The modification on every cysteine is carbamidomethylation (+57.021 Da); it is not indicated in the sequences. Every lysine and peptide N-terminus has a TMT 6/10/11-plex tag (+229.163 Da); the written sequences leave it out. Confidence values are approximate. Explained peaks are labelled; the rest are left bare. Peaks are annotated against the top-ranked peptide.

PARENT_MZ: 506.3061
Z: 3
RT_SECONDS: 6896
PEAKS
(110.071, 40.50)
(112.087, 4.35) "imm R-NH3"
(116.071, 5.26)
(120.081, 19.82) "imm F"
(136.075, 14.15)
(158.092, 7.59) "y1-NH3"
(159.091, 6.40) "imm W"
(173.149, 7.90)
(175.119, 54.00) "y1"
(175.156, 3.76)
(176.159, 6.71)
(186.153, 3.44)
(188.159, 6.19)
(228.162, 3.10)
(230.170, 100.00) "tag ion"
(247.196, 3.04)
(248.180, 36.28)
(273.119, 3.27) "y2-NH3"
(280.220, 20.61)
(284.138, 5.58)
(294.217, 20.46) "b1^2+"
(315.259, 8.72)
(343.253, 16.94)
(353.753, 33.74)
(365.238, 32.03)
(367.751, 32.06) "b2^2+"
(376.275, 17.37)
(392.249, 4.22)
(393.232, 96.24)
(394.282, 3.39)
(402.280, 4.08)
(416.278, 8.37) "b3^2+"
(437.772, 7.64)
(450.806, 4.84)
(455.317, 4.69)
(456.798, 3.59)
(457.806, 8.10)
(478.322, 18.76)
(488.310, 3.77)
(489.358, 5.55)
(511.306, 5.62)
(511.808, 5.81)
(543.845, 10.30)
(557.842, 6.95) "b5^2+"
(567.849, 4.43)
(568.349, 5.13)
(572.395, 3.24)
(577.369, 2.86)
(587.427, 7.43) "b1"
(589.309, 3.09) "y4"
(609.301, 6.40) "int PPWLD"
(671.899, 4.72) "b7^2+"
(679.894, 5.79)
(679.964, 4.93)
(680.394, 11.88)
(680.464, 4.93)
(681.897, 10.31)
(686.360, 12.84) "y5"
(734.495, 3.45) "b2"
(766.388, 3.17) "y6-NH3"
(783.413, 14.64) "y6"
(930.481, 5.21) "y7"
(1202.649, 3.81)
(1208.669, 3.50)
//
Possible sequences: {"KFPPWLDR": "99%"}
Mods: only the fixed ones
Formula: C68[13C]8H115N15[15N]2O15
Monoisotopic mass: 1515.8968 Da
Matched intensity: 39%
Bond coverage: 6 of 7
Source protein: STEAP1 protein (Steap1, Q9CWR7)
Position in protein: 149-156
Species: Mus musculus

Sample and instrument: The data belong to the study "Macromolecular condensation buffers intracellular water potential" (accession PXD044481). Material from Mus musculus was analysed. Conditions of this sample: material: primary lung fibroblasts; tmt channels: control, hypoosmotic, hyperosmotic, low temperature, high temperature (duplicates) mixed in one run. Proteolysis was carried out with trypsin. Recorded with HCD fragmentation (instrument: Q Exactive).